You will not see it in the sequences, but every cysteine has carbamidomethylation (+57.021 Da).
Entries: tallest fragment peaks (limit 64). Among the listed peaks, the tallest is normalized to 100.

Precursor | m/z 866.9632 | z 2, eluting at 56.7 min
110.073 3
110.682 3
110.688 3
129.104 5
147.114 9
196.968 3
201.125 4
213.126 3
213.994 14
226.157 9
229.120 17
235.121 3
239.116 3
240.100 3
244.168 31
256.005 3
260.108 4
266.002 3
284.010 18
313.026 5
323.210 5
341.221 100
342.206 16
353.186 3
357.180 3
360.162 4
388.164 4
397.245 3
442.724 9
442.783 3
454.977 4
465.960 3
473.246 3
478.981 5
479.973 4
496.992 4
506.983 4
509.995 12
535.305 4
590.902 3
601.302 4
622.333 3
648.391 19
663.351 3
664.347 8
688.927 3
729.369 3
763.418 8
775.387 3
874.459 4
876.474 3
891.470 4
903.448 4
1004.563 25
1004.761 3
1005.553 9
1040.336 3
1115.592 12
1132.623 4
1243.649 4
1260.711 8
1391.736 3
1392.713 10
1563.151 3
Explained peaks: immonium H at 110.073 | y1-H2O at 129.104 | y1 at 147.114 | a2 at 201.125 | y2-H2O at 226.157 | b2 at 229.120 | int. HP at 235.121 | y2 at 244.168 | int. MQ at 260.108 | y3-H2O at 323.210 | y3 at 341.221 | b3 at 342.206 | int. LQD at 357.180 | int. DLM at 360.162 | b4 at 473.246 | y5 at 535.305 | b5 at 601.302 | y11-NH3++ at 622.333 | y6 at 648.391 | b6 at 729.369 | y7 at 763.418 | y8-NH3 at 874.459 | y8 at 891.470 | y9 at 1004.563 | y10-NH3 at 1115.592 | y10 at 1132.623 | y11-NH3 at 1243.649 | y12 at 1391.736 | b12 at 1392.713
Assignment: LDLMQQLQDLGHPPK
Match confidence: high, 99%
Competing matches: none close
Molecular formula: C76H125N21O23S | Theoretical neutral mass: 1731.8978 Da | Mass error: +8.1 ppm | Intensity explained: 66% | Protein match: Peroxisomal biogenesis factor 19 (PEX19, P40855) | Position in protein: 252-266 | Species: Homo sapiens | Observed mass: 1731.912 Da

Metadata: The sample material stems from Homo sapiens. The technique used to fragment the peptides was HCD.